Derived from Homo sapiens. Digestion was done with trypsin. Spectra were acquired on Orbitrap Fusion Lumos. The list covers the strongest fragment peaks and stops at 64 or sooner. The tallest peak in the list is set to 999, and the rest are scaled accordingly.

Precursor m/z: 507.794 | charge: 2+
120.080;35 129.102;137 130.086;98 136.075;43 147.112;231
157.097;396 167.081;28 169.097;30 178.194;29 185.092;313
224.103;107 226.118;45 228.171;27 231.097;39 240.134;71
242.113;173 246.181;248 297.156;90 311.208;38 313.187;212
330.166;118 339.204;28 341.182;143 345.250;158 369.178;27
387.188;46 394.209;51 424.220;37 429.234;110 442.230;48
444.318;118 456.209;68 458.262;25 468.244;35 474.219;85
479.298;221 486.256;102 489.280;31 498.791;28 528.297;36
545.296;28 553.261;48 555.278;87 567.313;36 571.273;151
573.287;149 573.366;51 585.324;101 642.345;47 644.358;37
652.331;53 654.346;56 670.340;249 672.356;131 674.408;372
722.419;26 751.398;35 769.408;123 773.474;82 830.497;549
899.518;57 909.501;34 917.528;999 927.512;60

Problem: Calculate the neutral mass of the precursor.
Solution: 1013.573 Da. Working: subtract the proton mass 1.00728 from the m/z, then multiply by 2.

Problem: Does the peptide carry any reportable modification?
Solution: No.

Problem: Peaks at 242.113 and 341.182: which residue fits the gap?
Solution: Taking the difference yields 99.069, in agreement with valine (V), residue mass 99.068.

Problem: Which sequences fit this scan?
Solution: PSGVTEVVVK (99%)

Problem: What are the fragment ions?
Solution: {"y(1)-H2O": 129.102, "y(1)-NH3": 130.086, "y(1)": 147.112, "a(2)": 157.097, "b(2)-H2O": 167.081, "b(2)": 185.092, "b(3)-H2O": 224.103, "y(2)-H2O": 228.171, "int(TE)": 231.097, "b(3)": 242.113, "y(2)": 246.181, "a(4)": 313.187, "int(VTE)": 330.166, "b(4)": 341.182, "y(3)": 345.250, "int(GVTE)": 387.188, "b(5)-H2O": 424.220, "int(VTEV)": 429.234, "b(5)": 442.230, "y(4)": 444.318, "p-H2O++": 498.791, "b(6)-H2O": 553.261, "b(6)": 571.273, "a(7)": 642.345, "b(7)-H2O": 652.331, "b(7)": 670.340, "y(6)": 674.408, "b(8)-H2O": 751.398, "b(8)": 769.408, "y(7)": 773.474, "y(8)": 830.497, "y(9)-H2O": 899.518, "y(9)": 917.528}